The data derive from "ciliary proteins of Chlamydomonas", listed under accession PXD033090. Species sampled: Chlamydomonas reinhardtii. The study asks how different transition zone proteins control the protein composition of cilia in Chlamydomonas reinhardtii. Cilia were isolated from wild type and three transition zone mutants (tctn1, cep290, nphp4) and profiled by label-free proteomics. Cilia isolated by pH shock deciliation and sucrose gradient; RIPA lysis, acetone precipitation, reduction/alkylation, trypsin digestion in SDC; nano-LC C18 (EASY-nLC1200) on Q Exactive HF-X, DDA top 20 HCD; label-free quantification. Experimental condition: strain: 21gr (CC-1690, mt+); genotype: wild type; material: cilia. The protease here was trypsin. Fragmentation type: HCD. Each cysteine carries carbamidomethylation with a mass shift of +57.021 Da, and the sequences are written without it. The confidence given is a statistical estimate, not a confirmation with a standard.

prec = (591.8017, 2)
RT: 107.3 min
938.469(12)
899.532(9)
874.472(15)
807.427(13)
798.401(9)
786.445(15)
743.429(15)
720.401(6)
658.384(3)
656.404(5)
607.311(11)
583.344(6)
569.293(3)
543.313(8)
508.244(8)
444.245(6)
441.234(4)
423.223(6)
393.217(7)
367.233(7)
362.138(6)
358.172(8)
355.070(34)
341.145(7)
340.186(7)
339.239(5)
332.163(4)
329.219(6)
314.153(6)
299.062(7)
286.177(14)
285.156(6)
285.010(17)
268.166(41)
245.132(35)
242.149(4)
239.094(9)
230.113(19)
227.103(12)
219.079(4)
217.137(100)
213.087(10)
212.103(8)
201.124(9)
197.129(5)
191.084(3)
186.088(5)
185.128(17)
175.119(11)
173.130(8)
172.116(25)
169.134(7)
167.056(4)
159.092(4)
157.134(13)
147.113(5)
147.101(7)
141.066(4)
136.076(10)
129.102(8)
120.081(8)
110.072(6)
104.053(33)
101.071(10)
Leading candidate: MLMSIVDM[Oxidation]VK
Assignment confidence: secure, 99%
Also possible: -
Theoretical neutral mass: 1181.5858 Da | Precursor mass error: +2.6 ppm | Cleavages seen: 7 of 9 | Protein match: Fungal lipase-type domain-containing protein (CHLRE_09g390615v5, A0A2K3DE56) | Precursor neutral mass: 1181.589 Da
Fragment assignments:
938.469(12) = y8
899.532(9) = ?
874.472(15) = y8-CH4SO
807.427(13) = y7
798.401(9) = ?
786.445(15) = ?
743.429(15) = y7-CH4SO
720.401(6) = y6
658.384(3) = ?
656.404(5) = ?
607.311(11) = y5
583.344(6) = ?
569.293(3) = ?
543.313(8) = y5-CH4SO
508.244(8) = y4
444.245(6) = y4-CH4SO
441.234(4) = ?
423.223(6) = ?
393.217(7) = y3
367.233(7) = ?
362.138(6) = internal VDM[Oxidation]
358.172(8) = ?
355.070(34) = ?
341.145(7) = ?
340.186(7) = ?
339.239(5) = ?
332.163(4) = internal LMS
329.219(6) = y3-CH4SO
314.153(6) = internal LMS-H2O
299.062(7) = ?
286.177(14) = ?
285.156(6) = ?
285.010(17) = ?
268.166(41) = ?
245.132(35) = b2
242.149(4) = ?
239.094(9) = ?
230.113(19) = ?
227.103(12) = ?
219.079(4) = ?
217.137(100) = a2
213.087(10) = ?
212.103(8) = ?
201.124(9) = ?
197.129(5) = ?
191.084(3) = ?
186.088(5) = ?
185.128(17) = ?
175.119(11) = ?
173.130(8) = ?
172.116(25) = ?
169.134(7) = ?
167.056(4) = ?
159.092(4) = ?
157.134(13) = ?
147.113(5) = y1
147.101(7) = ?
141.066(4) = ?
136.076(10) = ?
129.102(8) = y1-H2O
120.081(8) = ?
110.072(6) = ?
104.053(33) = imm. M
101.071(10) = ?